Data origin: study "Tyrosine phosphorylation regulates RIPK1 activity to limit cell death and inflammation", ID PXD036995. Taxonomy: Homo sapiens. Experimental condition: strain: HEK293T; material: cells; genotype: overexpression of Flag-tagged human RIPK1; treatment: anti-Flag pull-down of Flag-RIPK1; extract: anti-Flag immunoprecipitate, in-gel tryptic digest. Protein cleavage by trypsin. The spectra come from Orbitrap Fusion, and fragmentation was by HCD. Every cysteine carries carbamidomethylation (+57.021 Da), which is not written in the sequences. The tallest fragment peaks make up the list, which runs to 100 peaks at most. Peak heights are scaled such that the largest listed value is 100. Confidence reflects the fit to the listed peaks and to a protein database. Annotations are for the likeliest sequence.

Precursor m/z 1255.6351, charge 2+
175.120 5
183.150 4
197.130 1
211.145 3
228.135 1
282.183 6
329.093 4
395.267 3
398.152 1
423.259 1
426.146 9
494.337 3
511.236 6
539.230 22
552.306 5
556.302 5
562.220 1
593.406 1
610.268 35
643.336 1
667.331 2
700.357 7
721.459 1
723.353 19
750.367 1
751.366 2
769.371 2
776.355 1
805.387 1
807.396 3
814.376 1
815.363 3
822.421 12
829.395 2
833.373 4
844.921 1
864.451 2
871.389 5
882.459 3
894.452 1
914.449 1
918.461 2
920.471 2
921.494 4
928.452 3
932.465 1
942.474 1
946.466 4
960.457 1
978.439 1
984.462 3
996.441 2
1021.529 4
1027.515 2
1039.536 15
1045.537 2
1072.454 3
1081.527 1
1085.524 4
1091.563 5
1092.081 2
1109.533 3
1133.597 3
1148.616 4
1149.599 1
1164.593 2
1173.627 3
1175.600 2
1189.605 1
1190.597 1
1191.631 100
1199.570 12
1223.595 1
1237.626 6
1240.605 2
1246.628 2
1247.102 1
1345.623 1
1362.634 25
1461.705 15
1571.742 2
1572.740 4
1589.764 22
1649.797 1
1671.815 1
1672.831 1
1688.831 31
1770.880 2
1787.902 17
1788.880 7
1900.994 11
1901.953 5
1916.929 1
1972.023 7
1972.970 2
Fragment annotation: y1 at 175.120 | y4 at 556.302 | y5 at 643.336 | y6 at 700.357 | y7 at 829.395 | y9 at 1039.536 | y10 at 1199.570 | y11 at 1362.634 | y12 at 1461.705 | y13 at 1589.764 | y14 at 1688.831 | y14 2+ at 844.921 | y15 at 1787.902 | y15 2+ at 894.452 | y16 at 1900.994 | y17 at 1972.023 | y21 2+ at 1175.600 | b3 at 329.093 | b4 at 426.146 | b5 at 539.230 | b6 at 610.268 | b7 at 723.353 | b8 at 822.421 | b9 at 921.494 | b11 at 1148.616 | y9-H2O at 1021.529 | y13-H2O at 1571.742 | y13-NH3 at 1572.740 | y14-NH3 at 1671.815 | y15-NH3 at 1770.880 | b8-NH3 at 805.387 | a4 at 398.152 | a5 at 511.236 | precursor-H2O 2+ at 1246.628 | precursor-NH3 2+ at 1247.102 | internal-PL-CO at 183.150 | internal-PL at 211.145 | internal-VQ at 228.135 | internal-PLA at 282.183 | internal-PLAL at 395.267 | internal-PLALV at 494.337 | internal-PLALVV at 593.406 | y14-NH3 M+1 at 1672.831
Sequence: CGQ(-nh3)PLALVVQVYCPLEGSPFHR (confidence 0.75)
Precursor neutral mass: 2509.256 Da